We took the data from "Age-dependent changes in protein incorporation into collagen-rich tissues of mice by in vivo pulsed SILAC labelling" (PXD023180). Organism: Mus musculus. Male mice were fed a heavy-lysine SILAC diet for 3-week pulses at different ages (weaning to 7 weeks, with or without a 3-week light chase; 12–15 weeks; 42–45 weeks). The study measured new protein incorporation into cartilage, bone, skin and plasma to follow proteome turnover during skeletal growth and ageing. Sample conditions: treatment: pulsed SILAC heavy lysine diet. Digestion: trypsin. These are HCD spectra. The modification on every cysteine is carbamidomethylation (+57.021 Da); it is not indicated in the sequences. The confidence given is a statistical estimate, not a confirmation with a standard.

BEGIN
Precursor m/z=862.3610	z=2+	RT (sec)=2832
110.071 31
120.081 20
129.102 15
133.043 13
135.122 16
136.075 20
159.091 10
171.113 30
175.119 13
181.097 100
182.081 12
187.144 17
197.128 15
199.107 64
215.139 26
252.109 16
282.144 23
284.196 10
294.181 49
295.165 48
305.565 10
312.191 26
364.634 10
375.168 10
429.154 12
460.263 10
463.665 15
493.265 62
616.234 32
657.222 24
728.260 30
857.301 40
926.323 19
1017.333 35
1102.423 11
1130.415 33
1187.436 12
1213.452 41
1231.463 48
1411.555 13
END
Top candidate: HNNCMAECLTPTIY
Confidence: 0.99
Modifications: only the fixed ones; Calculated monoisotopic mass: 1722.7164 Da; Cleavages seen: 9 of 13; Protein's organism: Mus musculus; Precursor neutral mass: 1722.707 Da; Order not fixed by the main ion series: H1-N2, N3-M5, P11-T12
Fragment annotation: 110.07 imm H; 133.04 imm C(cam); 136.08 imm Y; 171.11 int. TP-CO; 181.10 int. TP-H2O; 182.08 y1; 187.14 int. LT-CO; 197.13 int. LT-H2O; 199.11 int. TP; 215.14 int. LT; 252.11 b2; 294.18 int. LTP-H2O; 295.17 y2; 312.19 int. LTP; 375.17 int. CLT; 429.15 b7++; 493.27 y4; 616.23 b10++; 657.22 b5; 728.26 b6; 857.30 b7; 1017.33 b8; 1102.42 a9; 1130.42 b9; 1213.45 b10-H2O; 1231.46 b10; 1411.56 b12-H2O